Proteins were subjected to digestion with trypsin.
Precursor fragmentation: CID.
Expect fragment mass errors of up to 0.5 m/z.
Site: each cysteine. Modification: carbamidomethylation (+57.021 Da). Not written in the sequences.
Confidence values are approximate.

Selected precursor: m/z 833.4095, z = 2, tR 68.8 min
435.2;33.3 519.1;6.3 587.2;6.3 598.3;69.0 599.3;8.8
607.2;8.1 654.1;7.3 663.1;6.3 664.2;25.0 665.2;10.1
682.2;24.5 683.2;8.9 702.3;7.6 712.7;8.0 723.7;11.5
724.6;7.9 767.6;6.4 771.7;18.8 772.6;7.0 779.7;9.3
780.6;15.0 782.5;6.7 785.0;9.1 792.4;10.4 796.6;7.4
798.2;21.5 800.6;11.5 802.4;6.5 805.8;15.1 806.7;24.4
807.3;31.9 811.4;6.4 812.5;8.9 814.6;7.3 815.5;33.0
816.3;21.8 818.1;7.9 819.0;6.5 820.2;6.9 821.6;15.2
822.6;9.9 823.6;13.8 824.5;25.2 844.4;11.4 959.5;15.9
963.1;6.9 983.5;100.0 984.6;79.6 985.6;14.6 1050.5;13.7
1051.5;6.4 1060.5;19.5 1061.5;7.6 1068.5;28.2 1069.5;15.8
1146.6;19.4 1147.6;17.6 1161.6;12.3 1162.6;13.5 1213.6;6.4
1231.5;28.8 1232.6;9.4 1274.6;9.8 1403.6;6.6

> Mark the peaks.
- y3+, 435.2
- y4+, 598.3
- y4+ isotope, 599.3
- y11++, 702.3
- precursor-H2O++, 824.5
- y6+, 844.4
- y7+, 959.5
- b9-H2O+, 1050.5
- y8+, 1060.5
- y8+ isotope, 1061.5
- b9+, 1068.5
- b9+ isotope, 1069.5
- y9+, 1161.6
- b10-H2O+, 1213.6
- b10+, 1231.5
- b10+ isotope, 1232.6
- y10+, 1274.6
- y11+, 1403.6

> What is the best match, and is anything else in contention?
YVELTTDFVYPYR
P(correct): 99%